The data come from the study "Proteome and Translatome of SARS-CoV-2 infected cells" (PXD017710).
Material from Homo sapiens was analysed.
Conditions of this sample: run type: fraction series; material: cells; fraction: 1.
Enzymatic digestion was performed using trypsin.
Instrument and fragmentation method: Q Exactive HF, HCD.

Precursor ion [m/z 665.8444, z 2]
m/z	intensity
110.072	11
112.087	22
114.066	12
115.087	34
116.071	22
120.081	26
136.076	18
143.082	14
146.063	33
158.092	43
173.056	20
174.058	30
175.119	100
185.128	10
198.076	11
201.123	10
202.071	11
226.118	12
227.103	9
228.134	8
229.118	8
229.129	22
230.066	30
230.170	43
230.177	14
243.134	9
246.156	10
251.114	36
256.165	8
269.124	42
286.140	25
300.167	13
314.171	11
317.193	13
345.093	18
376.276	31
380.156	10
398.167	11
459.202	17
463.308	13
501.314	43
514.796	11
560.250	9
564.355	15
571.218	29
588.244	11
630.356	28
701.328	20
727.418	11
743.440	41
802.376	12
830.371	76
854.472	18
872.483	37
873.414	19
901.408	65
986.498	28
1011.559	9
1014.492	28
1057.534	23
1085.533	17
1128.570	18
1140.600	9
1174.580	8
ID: [+42.0106]-MERELEALAAR (near certain, 99%)
PTMs: acetylation on the N-terminus
Share of listed intensity explained: 65%
Backbone bonds with an ion: 10 of 10
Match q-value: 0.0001
Protein match: Uncharacterized protein C2orf72 (C2orf72, A6NCS6)
Position in protein: 1-11
Organism: Homo sapiens
Order not fixed by the main ion series: none
Fragment ions: y1 at 175.119, b6 at 830.371, b7 at 901.408, y1-NH3 at 158.092, y5 at 501.314, y7 at 743.440, y8 at 872.483, internal AA-CO at 115.087, a1 at 146.063, b1 at 174.058, b4-NH3 at 571.218, a8 at 986.498, y6 at 630.356, b8 at 1014.492, a9 at 1057.534, y2-NH3 at 229.129, imm R-NH3 at 112.087, b5 at 701.328, a7 at 873.414, y8-H2O at 854.472, b3 at 459.202, b9 at 1085.533, internal AA at 143.082, y3-NH3 at 300.167, y3 at 317.193, a6 at 802.376, y9²⁺ at 514.796, internal LEA at 314.171, b4 at 588.244, internal AL at 185.128, y2 at 246.156, y9-NH3 at 1011.559, y10-NH3 at 1140.600, a4 at 560.250, internal EL at 243.134, internal ALA at 256.165